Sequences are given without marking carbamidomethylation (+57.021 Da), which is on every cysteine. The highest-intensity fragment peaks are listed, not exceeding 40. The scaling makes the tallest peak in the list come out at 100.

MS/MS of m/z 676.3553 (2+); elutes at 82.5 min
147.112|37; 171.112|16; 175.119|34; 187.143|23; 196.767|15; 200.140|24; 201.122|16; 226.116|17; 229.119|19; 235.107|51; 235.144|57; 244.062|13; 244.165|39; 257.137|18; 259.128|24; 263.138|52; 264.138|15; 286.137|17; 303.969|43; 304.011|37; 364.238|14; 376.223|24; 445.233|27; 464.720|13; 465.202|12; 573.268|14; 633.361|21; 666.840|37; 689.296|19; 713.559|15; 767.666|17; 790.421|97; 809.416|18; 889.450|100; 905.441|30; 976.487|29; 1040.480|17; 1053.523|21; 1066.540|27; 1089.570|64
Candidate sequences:
1. YVLADPFNGISR [fairly high, 90%]
Chemical formula: C62H94N16O18
Precursor mass error: +2.1 ppm
Matched intensity: 33%
Protein: Major facilitator superfamily domain containing 6 (MFSD6, A0A3Q1LNG3)
Residues: 21-32
Precursor neutral mass: 1350.696 Da
Stretches of unproven order: Y1-V2, P6-S11
Marked peaks:
147.112|37 [unknown]; 171.112|16 [unknown]; 175.119|34 [y1+]; 187.143|23 [unknown]; 196.767|15 [unknown]; 200.140|24 [unknown]; 201.122|16 [unknown]; 226.116|17 [unknown]; 229.119|19 [unknown]; 235.107|51 [unknown]; 235.144|57 [a2+]; 244.062|13 [unknown]; 244.165|39 [unknown]; 257.137|18 [unknown]; 259.128|24 [unknown]; 263.138|52 [b2+]; 264.138|15 [unknown]; 286.137|17 [unknown]; 303.969|43 [unknown]; 304.011|37 [unknown]; 364.238|14 [unknown]; 376.223|24 [b3+]; 445.233|27 [unknown]; 464.720|13 [unknown]; 465.202|12 [unknown]; 573.268|14 [unknown]; 633.361|21 [unknown]; 666.840|37 [unknown]; 689.296|19 [unknown]; 713.559|15 [unknown]; 767.666|17 [unknown]; 790.421|97 [y7+]; 809.416|18 [unknown]; 889.450|100 [unknown]; 905.441|30 [y8+]; 976.487|29 [y9+]; 1040.480|17 [unknown]; 1053.523|21 [unknown]; 1066.540|27 [unknown]; 1089.570|64 [y10+]

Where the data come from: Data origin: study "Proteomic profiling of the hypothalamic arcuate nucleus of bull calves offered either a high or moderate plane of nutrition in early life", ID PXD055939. Sample from Bos taurus. The sample: material: hypothalamic arcuate nucleus. Proteolysis was carried out with trypsin. Peptides were fragmented with HCD and the spectra were recorded on Q Exactive HF.